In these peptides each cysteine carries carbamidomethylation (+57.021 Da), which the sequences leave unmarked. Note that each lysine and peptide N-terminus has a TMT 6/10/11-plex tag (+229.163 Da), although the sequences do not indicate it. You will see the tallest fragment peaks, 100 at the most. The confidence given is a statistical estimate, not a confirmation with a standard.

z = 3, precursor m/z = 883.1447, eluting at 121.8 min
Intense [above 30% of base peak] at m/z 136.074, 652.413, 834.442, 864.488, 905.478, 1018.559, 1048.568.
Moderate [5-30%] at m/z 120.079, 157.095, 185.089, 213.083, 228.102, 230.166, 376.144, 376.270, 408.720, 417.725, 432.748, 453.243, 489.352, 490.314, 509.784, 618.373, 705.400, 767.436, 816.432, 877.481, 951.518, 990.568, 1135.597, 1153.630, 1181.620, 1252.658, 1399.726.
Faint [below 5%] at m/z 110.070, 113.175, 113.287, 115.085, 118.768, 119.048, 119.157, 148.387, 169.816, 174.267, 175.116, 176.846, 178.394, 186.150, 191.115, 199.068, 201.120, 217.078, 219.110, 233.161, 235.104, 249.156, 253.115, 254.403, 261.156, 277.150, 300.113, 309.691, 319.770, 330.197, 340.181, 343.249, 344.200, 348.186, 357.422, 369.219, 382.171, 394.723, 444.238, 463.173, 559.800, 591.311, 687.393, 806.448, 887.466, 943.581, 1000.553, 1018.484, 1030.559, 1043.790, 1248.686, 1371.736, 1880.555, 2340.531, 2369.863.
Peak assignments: [(376.270, "y1"), (489.352, "y2"), (652.413, "y3"), (767.436, "y4"), (864.488, "y5"), (432.748, "y5 2+"), (951.518, "y6"), (1048.568, "y7"), (1135.597, "y8"), (1248.686, "y9"), (343.249, "b1"), (490.314, "b2"), (618.373, "b3"), (705.400, "b4"), (834.442, "b5"), (905.478, "b6"), (1018.559, "b7"), (1181.620, "b8"), (1252.658, "b9"), (1399.726, "b10"), (1030.559, "y7-H2O"), (687.393, "b4-H2O"), (816.432, "b5-H2O"), (887.466, "b6-H2O"), (1000.553, "b7-H2O"), (806.448, "a5"), (877.481, "a6"), (990.568, "a7"), (1153.630, "a8"), (1371.736, "a10"), (157.095, "int SP-CO"), (185.089, "int SP"), (191.115, "int AF-CO"), (199.068, "int SE-H2O"), (201.120, "int LS"), (213.083, "int PD"), (217.078, "int SE"), (219.110, "int AF"), (233.161, "int FL-CO"), (235.104, "int YA"), (249.156, "int LY-CO"), (261.156, "int FL"), (277.150, "int LY"), (300.113, "int SPD"), (348.186, "int ALY"), (376.144, "int PDY"), (382.171, "int YAF"), (463.173, "int SPDY"), (120.079, "imm(F)"), (136.074, "imm(Y)"), (230.166, "cleaved tag")]
Best match: LFQSEALYAFLSPSPDYLK
Confidence: 90%
PTMs: only the fixed ones; Formula: C121[13C]8H193N23[15N]2O34; Protein match: Sorting nexin-25 (Snx25, Q3ZT31); Taxon: Mus musculus; Precursor neutral mass: 2646.412 Da; Residues the ladder does not order: none

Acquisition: Species: Mus musculus. Recorded for this sample: run type: fraction series; material: striatum; mixed conditions: vehicle + L-dopa and sitagliptin + L-dopa; fraction: fraction 03. Protein cleavage by trypsin. Instrument: Orbitrap Exploris 240; fragmentation: HCD.